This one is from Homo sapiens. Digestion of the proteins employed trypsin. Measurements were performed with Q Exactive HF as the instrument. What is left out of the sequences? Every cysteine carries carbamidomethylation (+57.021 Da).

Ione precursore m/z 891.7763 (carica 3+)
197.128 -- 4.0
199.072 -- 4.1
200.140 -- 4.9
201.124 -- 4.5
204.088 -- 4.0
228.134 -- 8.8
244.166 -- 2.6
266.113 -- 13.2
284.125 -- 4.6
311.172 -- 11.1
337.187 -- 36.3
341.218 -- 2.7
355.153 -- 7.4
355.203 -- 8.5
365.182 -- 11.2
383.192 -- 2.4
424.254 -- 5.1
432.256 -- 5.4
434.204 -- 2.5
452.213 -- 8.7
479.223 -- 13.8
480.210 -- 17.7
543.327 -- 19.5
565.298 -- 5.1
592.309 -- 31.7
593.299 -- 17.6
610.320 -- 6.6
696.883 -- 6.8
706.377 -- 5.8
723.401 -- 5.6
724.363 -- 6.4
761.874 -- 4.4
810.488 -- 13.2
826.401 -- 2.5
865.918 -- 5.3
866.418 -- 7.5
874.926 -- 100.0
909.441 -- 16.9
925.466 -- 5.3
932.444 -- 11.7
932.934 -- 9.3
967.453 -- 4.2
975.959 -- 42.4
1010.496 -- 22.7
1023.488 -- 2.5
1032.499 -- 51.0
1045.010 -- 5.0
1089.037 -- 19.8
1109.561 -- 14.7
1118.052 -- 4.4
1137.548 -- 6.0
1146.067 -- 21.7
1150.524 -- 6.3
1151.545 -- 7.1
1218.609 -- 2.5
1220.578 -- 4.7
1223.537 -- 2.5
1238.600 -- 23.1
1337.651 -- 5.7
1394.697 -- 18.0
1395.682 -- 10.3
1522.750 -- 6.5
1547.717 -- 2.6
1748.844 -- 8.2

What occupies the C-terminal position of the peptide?
K (lysine).

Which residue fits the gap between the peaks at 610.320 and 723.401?
Gap: 113.081 | Match: leucine or isoleucine (L/I) | Residue mass: 113.084

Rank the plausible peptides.
Q(+0.98)GPVNLLSDPEQGVEVTGQYEREK
Match probability: 0.90
Alternative assignments: none in contention

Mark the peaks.
y3 +REK 432.256 | y5 +YE 724.363 | y7 +GQ 909.441 | y8 +T 1010.496 | y9 +V 1109.561 | y10 +E 1238.600 | y11 +V 1337.651 | y12 +G 1394.697 | y13 +Q 1522.750 | y13(2+) 761.874 | y14(2+) +E 826.401 | y15 +P 1748.844 | y15(2+) 874.926 | y16(2+) +D 932.444 | y17(2+) +S 975.959 | y18(2+) +L 1032.499 | y19(2+) +L 1089.037 | y20(2+) +N 1146.067 | b3 +Q(+0.98)GP 284.125 | b4 +V 383.192 | b6 +NL 610.320 | b7 +L 723.401 | b9 +SD 925.466 | b11 +PE 1151.545 | y10-18 1220.578 | y15-18(2+) 865.918 | y15-17(2+) 866.418 | y17-17(2+) 967.453 | y18-18(2+) 1023.488 | y20-17(2+) 1137.548 | b3-18 266.113 | b4-18 365.182 | b5-18 479.223 | b5-17 480.210 | b6-18 592.309 | b6-17 593.299 | b7-17 706.377 | b15-17 1547.717 | internal PV 197.128 | internal NL-28 200.140 | internal LS 201.124 | internal NL 228.134 | internal PVN 311.172 | internal NLL 341.218 | internal PVNL 424.254

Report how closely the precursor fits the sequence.
By calculation the m/z is 891.7716, which means an error of +5.3 ppm.